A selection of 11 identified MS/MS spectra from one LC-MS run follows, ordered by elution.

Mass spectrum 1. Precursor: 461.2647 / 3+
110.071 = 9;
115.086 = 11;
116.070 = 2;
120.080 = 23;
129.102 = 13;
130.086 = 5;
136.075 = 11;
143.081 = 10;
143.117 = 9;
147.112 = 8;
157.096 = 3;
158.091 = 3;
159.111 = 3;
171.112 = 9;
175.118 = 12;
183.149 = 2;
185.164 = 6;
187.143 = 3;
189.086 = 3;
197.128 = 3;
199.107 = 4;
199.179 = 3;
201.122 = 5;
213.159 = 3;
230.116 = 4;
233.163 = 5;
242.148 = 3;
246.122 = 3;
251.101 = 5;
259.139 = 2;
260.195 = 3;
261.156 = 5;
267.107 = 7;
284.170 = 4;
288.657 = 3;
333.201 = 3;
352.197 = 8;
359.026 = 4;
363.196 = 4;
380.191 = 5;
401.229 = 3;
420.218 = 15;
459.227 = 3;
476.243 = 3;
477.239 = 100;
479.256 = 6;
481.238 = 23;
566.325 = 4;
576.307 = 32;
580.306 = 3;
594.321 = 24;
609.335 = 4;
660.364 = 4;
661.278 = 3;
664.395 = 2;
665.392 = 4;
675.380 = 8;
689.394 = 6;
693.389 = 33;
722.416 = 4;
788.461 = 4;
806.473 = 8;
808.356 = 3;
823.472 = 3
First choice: TIHEIVLVGGSTR (confidence 0.99)
Precursor error: -0.2 ppm
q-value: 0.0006
What each peak is: y1 175.118; y3 363.196; y4 420.218; y5 477.239; y6 576.307; y6++ 288.657; y7 689.394; y8 788.461; b3 352.197; b4 481.238; b5 594.321; b6 693.389; b7 806.473; y1-NH3 158.091; y2-NH3 259.139; y5-H2O 459.227; y5-H2O++ 230.116; b2-H2O 197.128; b6-H2O 675.380; a2 187.143; a5 566.325; a6 665.392; int VG-CO 129.102; int VG 157.096; int IV-CO 185.164; int ST 189.086; int IV 213.159; int HE 267.107; int IHE 380.191; int HEIV 479.256; immonium H 110.071

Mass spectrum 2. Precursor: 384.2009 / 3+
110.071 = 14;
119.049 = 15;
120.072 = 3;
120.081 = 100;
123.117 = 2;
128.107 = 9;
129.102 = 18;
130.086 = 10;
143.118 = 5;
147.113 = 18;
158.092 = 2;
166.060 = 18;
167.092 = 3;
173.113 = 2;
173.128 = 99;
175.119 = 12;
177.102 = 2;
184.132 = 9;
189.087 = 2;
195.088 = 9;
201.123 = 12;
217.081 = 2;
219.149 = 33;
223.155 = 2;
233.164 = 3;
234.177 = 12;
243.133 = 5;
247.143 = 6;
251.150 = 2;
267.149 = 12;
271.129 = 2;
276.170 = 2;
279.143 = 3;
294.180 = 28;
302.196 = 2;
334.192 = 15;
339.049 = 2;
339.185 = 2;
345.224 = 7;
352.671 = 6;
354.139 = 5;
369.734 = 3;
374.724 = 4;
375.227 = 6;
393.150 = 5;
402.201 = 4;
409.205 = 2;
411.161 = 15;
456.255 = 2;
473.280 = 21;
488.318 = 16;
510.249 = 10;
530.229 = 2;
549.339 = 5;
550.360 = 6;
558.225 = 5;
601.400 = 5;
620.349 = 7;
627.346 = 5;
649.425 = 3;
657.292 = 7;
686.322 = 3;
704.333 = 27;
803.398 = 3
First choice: SLFVGHTDFK (confidence 0.99)
Precursor error: -0.9 ppm
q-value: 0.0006
What each peak is: y1 147.113; y2 294.180; y3 409.205; y4 510.249; y6 704.333; y6++ 352.671; y7 803.398; y7++ 402.201; b2 201.123; y1-H2O 129.102; y1-NH3 130.086; y2-H2O 276.170; y6-H2O 686.322; a2 173.128; int GH-CO 167.092; int TD-CO 189.087; int GH 195.088; int TD 217.081; int FV-CO 219.149; int FV 247.143; int HTD 354.139; int GHTD 411.161; immonium H 110.071; immonium F 120.081

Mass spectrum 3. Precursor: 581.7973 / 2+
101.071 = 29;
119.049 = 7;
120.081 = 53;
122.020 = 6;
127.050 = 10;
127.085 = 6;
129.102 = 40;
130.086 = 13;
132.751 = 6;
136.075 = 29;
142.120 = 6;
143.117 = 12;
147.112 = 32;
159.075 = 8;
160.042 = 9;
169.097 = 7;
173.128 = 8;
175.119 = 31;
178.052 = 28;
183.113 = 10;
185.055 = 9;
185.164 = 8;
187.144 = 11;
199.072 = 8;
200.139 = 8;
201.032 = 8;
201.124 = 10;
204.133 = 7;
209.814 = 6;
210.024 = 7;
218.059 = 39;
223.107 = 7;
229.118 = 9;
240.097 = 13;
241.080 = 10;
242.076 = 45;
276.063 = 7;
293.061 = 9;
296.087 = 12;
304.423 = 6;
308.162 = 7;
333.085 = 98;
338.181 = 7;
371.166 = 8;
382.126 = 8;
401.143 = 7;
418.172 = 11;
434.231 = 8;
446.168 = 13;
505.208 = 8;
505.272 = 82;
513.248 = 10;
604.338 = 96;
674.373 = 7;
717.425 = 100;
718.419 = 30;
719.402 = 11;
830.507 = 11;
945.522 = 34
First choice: GC(cam)DILVATTGR (confidence 0.99)
Precursor error: -1.0 ppm
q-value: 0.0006
What each peak is: y1 175.119; y4 434.231; y5 505.272; y6 604.338; y7 717.425; y8 830.507; y9 945.522; b2 218.059; b3 333.085; b4 446.168; a4 418.172; int TG 159.075; int DI-CO 201.124; int DI 229.118; int C(cam)D 276.063

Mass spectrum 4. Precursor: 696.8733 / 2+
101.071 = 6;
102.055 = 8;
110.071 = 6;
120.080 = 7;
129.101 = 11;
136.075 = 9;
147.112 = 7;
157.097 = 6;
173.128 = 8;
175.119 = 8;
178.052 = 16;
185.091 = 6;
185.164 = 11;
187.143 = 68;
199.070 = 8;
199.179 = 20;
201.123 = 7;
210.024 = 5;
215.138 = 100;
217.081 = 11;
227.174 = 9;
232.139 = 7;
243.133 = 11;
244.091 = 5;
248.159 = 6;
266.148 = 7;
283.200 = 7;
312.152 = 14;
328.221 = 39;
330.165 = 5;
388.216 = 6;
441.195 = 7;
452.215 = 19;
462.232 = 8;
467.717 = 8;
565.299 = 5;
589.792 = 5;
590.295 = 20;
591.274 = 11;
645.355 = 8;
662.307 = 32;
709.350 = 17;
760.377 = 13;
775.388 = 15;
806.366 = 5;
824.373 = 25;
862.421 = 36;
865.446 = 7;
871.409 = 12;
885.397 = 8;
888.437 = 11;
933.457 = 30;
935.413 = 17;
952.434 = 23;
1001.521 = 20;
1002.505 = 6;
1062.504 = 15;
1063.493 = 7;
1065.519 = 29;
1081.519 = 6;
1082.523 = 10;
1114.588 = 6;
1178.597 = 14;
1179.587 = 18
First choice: TLIIQDSGIGM(ox)TK (confidence 0.99)
Precursor error: -0.7 ppm
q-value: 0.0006
What each peak is: y1 147.112; y2 248.159; y4 452.215; y5 565.299; y7 709.350; y8 824.373; y9 952.434; y10 1065.519; y11 1178.597; b2 215.138; b3 328.221; y1-H2O 129.101; y4-CH4SO 388.216; y7-CH4SO 645.355; y8-CH4SO 760.377; y8-H2O 806.366; y9-CH4SO 888.437; y9-NH3 935.413; y9-H2O++ 467.717; y10-CH4SO 1001.521; a2 187.143; int LI-CO 199.179; int LI 227.174; int QD 244.091; immonium Q 101.071

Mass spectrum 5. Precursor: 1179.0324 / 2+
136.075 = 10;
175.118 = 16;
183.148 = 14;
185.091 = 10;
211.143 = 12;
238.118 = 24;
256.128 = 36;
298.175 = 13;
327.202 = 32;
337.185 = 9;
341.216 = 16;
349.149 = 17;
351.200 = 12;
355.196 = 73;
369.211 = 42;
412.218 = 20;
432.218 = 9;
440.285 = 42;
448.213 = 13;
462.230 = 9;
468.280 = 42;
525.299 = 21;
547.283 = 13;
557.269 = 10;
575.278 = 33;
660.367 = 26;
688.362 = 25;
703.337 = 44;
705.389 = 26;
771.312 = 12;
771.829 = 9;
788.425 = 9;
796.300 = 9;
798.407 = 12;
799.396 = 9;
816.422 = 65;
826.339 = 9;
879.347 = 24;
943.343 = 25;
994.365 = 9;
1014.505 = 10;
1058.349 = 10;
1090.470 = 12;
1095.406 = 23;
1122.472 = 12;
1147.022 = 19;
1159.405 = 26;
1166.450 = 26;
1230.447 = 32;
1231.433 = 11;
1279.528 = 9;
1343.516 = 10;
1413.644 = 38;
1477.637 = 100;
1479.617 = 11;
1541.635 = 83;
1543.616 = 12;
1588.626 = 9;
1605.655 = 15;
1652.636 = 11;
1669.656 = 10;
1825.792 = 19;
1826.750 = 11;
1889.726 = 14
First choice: IPSAVGYQPTLATDM(ox)GC(cam)M(ox)QER (confidence 0.99)
Precursor error: +0.2 ppm
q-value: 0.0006
What each peak is: y1 175.118; y3 432.218; y6 796.300; y7 943.343; y8 1058.349; y9 1159.405; y10 1230.447; y11 1343.516; y13 1541.635; y13++ 771.312; y20++ 1122.472; b2 211.143; b3 298.175; b4 369.211; b5 468.280; b6 525.299; b7 688.362; b8 816.422; b10 1014.505; y8-CH4SO 994.365; y9-CH4SO 1095.406; y10-CH4SO 1166.450; y11-CH4SO 1279.528; y13-CH4SO 1477.637; y14-NH3 1652.636; y14-H2O++ 826.339; b4-H2O 351.200; b8-H2O 798.407; b8-NH3 799.396; a2 183.148; a4 341.216; a5 440.285; a7 660.367; a8 788.425; p-CH4SO++ 1147.022; int PSA-H2O 238.118; int PSA 256.128; int GYQ 349.149; int PSAV 355.196; int PSAVG 412.218; int VGYQ 448.213; int PSAVGY 575.278; immonium Y 136.075

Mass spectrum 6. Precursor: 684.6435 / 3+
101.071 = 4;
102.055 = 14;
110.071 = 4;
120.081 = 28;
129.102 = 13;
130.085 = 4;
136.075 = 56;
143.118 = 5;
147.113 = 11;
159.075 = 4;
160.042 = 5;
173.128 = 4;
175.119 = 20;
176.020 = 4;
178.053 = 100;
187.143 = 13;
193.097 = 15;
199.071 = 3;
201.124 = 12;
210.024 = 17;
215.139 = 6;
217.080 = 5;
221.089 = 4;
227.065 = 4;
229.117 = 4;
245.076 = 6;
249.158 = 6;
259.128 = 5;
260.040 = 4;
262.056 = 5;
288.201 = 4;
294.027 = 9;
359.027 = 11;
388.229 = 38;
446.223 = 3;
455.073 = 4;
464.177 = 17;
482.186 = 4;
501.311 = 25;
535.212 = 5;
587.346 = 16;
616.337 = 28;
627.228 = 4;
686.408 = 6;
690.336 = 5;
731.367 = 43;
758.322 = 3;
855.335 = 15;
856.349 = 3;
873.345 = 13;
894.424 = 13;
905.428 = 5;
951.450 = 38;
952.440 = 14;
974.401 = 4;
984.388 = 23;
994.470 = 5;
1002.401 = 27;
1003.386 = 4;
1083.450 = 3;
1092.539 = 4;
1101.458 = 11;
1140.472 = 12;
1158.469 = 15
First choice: EDEDRLDEVGYDDIGGVR (confidence 0.99)
Precursor error: +0.3 ppm
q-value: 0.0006
What each peak is: y1 175.119; y4 388.229; y5 501.311; y6 616.337; y7 731.367; y8 894.424; y9 951.450; b2 245.076; b6 758.322; b7 873.345; b8 1002.401; b9 1101.458; b10 1158.469; b2-H2O 227.065; b5-H2O 627.228; b7-H2O 855.335; b8-H2O 984.388; b9-H2O 1083.450; b10-H2O 1140.472; a1 102.055; a2 217.080; a8 974.401; int GY-CO 193.097; int LD-CO 201.124; int GY 221.089; int LD 229.117; immonium Y 136.075

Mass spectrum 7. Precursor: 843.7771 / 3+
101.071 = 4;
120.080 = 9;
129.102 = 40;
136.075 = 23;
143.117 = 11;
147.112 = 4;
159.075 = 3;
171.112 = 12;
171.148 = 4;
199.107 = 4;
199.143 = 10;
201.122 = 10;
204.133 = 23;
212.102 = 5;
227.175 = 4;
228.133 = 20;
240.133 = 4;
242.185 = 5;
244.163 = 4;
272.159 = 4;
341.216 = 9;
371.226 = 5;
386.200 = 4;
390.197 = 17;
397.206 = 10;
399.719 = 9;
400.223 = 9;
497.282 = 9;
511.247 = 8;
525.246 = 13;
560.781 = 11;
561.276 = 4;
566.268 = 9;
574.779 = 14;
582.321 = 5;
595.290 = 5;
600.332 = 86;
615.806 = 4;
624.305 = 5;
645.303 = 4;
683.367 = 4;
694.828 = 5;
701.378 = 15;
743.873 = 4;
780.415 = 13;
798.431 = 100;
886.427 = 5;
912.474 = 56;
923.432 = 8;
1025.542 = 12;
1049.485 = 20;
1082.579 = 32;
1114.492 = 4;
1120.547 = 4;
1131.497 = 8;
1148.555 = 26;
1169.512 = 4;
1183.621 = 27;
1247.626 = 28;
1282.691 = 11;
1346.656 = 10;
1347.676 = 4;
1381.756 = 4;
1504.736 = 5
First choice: LKETENGNYVVVTGINPTPLGEGK (confidence 0.99)
Precursor error: -1.1 ppm
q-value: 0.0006
What each peak is: y1 147.112; y2 204.133; y4 390.197; y6 600.332; y7 701.378; y8 798.431; y8++ 399.719; y9 912.474; y11 1082.579; y12 1183.621; y13 1282.691; y14 1381.756; b2 242.185; b3 371.226; b8 886.427; b9 1049.485; b9++ 525.246; b10 1148.555; b10++ 574.779; b11 1247.626; y1-H2O 129.102; y6-H2O 582.321; y7-H2O 683.367; y8-H2O 780.415; b10-NH3++ 566.268; b11-NH3++ 615.806; b14-H2O++ 743.873; int GI-CO 143.117; int TG 159.075; int GI 171.112; int VV-CO 171.148; int PT 199.107; int VV 199.143; int VT 201.122; int NP 212.102; int IN 228.133; int TGI 272.159; int TGIN 386.200; int PLGE 397.206; immonium Y 136.075

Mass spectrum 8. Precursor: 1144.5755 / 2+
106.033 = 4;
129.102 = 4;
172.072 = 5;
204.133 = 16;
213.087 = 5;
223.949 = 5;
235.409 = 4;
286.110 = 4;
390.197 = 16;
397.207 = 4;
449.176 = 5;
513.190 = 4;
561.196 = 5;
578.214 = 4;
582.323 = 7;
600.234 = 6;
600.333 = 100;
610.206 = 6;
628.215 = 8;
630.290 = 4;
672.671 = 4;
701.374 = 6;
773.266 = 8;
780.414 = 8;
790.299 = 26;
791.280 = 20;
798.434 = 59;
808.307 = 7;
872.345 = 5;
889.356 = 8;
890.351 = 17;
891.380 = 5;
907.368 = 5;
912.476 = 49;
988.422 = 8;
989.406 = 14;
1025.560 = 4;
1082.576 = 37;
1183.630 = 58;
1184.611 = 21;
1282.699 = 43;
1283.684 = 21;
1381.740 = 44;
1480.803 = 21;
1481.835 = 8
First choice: ETENGNYVVVTGINPTPLGEGK (confidence 0.99)
Precursor error: +1.4 ppm
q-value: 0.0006
What each peak is: y2 204.133; y4 390.197; y6 600.333; y7 701.374; y8 798.434; y9 912.476; y10 1025.560; y11 1082.576; y12 1183.630; y13 1282.699; b7 808.307; b8 907.368; y1-H2O 129.102; y6-H2O 582.323; y8-H2O 780.414; b2-H2O 213.087; b5-H2O 513.190; b6-NH3 628.215; b7-H2O 790.299; b7-NH3 791.280; b8-H2O 889.356; b8-NH3 890.351; b9-H2O 988.422; b9-NH3 989.406; int NG 172.072; int PLGE 397.207; int NGNY 449.176

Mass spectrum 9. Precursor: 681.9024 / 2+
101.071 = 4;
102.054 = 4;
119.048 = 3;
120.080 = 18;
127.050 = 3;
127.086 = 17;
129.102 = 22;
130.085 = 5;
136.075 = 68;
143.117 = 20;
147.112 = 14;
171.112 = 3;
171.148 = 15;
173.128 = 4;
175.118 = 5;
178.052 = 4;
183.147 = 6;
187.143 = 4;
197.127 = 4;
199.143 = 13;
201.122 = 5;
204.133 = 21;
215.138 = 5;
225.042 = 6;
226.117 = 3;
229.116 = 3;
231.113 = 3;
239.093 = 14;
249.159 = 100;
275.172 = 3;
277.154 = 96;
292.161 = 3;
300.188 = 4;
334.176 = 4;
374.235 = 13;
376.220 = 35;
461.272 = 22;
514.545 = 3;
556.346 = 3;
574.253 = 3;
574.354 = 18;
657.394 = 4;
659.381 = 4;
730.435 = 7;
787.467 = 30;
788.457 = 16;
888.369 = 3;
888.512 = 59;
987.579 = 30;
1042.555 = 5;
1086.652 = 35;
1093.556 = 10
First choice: YIVVTGGVLSGIGK (confidence 0.99)
Precursor error: -1.2 ppm
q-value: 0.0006
What each peak is: y1 147.112; y2 204.133; y4 374.235; y5 461.272; y6 574.354; y8 730.435; y9 787.467; y10 888.512; y11 987.579; y12 1086.652; b2 277.154; b3 376.220; y1-H2O 129.102; y1-NH3 130.085; y3-NH3 300.188; y6-H2O 556.346; a2 249.159; int GI-CO 143.117; int GI 171.112; int VV-CO 171.148; int VT-CO 173.128; int VV 199.143; int VT 201.122; immonium Y 136.075

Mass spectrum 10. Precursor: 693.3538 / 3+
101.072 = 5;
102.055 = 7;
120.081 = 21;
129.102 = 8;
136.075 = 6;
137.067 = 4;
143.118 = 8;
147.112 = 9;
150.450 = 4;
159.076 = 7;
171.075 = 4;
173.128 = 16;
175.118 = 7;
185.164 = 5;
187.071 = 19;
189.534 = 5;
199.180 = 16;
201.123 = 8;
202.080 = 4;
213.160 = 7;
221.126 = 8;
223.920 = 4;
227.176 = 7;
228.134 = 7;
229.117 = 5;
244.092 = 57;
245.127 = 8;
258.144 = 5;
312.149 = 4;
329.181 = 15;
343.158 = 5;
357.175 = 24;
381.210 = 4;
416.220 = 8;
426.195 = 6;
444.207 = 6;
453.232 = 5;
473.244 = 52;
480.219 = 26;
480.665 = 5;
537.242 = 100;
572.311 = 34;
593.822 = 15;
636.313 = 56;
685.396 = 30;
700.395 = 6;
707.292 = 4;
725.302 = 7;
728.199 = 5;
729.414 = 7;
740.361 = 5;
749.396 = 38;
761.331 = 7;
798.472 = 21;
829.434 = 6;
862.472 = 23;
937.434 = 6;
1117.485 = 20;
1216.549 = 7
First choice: DAGLSTSEINEVILVGGM(ox)TR (confidence 0.99)
Precursor error: +1.7 ppm
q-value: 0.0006
What each peak is: y1 175.118; y4 480.219; y5 537.242; y6 636.313; y7 749.396; y8 862.472; b2 187.071; b3 244.092; b4 357.175; b5 444.207; b8 761.331; b11 1117.485; b12 1216.549; y4-CH4SO 416.220; y5-CH4SO 473.244; y6-CH4SO 572.311; y7-CH4SO 685.396; y11-H2O++ 593.822; b5-H2O 426.195; a2 159.076; a4 329.181; int LS-CO 173.128; int VI-CO 185.164; int IL-CO 199.180; int LS 201.123; int VI 213.160; int IL 227.176; int IN 228.134; int EV 229.117; int GLS 258.144; int NEV 343.158; immonium E 102.055

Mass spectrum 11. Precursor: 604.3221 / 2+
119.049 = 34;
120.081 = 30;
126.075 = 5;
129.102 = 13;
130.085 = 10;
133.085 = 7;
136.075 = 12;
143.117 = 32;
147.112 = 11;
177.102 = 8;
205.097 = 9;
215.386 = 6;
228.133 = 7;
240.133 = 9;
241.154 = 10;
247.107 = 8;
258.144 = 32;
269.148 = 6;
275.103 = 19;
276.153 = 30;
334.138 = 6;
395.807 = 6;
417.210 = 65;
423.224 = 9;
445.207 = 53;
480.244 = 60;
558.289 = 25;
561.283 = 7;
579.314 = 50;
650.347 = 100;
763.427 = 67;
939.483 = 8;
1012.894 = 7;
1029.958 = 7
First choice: (pyro)-QYGLLAVGFEK (confidence 0.99)
Precursor error: +1.0 ppm
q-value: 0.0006
What each peak is: y1 147.112; y2 276.153; y3 423.224; y4 480.244; y5 579.314; y6 650.347; y7 763.427; b2 275.103; b4 445.207; b5 558.289; y1-H2O 129.102; y1-NH3 130.085; y2-H2O 258.144; a2 247.107; a4 417.210; int GF-CO 177.102; int GF 205.097; int AVG 228.133; int GFE 334.138; immonium F 120.081; immonium Y 136.075

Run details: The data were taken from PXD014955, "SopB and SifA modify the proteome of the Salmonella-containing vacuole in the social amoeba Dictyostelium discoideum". Organisms in this study: Dictyostelium discoideum and Salmonella enterica subsp. enterica serovar Typhimurium str. 14028S. The sample: fraction: gel slice 4. Proteins were digested with trypsin. Instrument and fragmentation method: Q Exactive, HCD.